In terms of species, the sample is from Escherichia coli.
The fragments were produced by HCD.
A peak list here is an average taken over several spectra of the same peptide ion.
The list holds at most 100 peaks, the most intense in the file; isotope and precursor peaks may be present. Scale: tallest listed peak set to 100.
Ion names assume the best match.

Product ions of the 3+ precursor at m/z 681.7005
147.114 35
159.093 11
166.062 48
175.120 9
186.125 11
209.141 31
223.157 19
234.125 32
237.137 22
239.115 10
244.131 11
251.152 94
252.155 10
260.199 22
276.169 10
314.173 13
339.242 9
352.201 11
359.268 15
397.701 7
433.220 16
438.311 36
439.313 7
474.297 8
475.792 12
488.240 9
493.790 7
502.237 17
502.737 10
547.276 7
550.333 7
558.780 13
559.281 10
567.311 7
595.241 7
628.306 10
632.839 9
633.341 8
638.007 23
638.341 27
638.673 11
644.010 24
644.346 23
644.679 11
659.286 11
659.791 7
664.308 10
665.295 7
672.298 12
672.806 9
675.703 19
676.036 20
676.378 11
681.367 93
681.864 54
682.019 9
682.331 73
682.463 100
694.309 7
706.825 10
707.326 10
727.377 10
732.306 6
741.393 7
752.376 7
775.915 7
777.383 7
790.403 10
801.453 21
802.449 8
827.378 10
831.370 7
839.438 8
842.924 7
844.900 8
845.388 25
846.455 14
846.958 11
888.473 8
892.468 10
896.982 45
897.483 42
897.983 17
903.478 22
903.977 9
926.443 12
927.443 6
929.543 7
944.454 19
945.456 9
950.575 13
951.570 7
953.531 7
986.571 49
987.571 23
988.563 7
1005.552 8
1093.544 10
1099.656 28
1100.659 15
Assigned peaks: 147.114 y1; 260.199 y2; 359.268 y3; 474.297 y4; 801.453 y7; 929.543 y8; 986.571 y9; 493.790 y9(2+); 1099.656 y10; 550.333 y10(2+); 846.455 y15(2+); 896.982 y16(2+); 644.010 y17(3+); 251.152 b2; 352.201 b3; 845.388 b7; 944.454 b8; 842.924 b15(2+); 888.473 y16-17(2+); 827.378 b7-18; 926.443 b8-18; 223.157 a2; 675.703 p-18(3+); 186.125 GK internal; 239.115 HT internal; 314.173 VDV internal; 252.155 b2 M+1; 644.346 y17(3+) M+1; 644.679 y17(3+) M+2; 676.036 p-18(3+) M+1; 676.378 p-18(3+) M+2; 802.449 y7 M+1; 846.958 y15(2+) M+1; 897.483 y16(2+) M+1; 897.983 y16(2+) M+2; 927.443 b8-18 M+1; 945.456 b8 M+1; 987.571 y9 M+1; 988.563 y9 M+2; 1100.659 y10 M+1
Putative IDs:
* IHTSYENVLGKNNVDVIK | 0.99
PTMs: none
Chemical formula: C90H147N25O29
Monoisotopic mass: 2042.0797 Da
Explained intensity: 43%
Backbone bonds with an ion: 12 of 17
From protein: Glutathione reductase (gor, P06715)
Residues the ladder does not order: S4-N7, N12-V14